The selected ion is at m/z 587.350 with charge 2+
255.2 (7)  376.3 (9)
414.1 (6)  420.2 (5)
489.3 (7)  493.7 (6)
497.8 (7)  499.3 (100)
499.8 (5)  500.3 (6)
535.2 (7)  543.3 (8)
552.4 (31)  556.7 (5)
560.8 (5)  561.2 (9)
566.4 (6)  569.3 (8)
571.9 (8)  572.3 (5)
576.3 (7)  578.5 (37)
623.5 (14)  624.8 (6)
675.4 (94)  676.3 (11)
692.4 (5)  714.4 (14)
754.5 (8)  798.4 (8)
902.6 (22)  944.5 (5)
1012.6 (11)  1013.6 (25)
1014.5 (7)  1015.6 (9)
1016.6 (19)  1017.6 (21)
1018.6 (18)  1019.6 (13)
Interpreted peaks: 255.2 y2-NH3; 376.3 b1; 489.3 b2; 499.3 y5; 578.5 parent-H2O++; 675.4 b4; 676.3 b4 isotope; 714.4 b5-H2O; 798.4 y8; 902.6 b7
Top candidate: [+304.2071]-ALADGGLPR, secure, 99%
Mods: a TMTpro tag on the N-terminus
Theoretical neutral mass: 1172.6838 Da
Explained intensity: 51%
Bond coverage: 4 of 8
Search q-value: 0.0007

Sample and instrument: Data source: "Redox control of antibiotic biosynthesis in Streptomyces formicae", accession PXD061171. Species sampled: Streptomyces formicae. Sample conditions: material: whole-cell biomass; medium: SFM agar; time: 5 days growth. The protease here was trypsin. MS2 spectra: CID, acquired on Orbitrap Eclipse. Fragment tolerance: 0.5 m/z.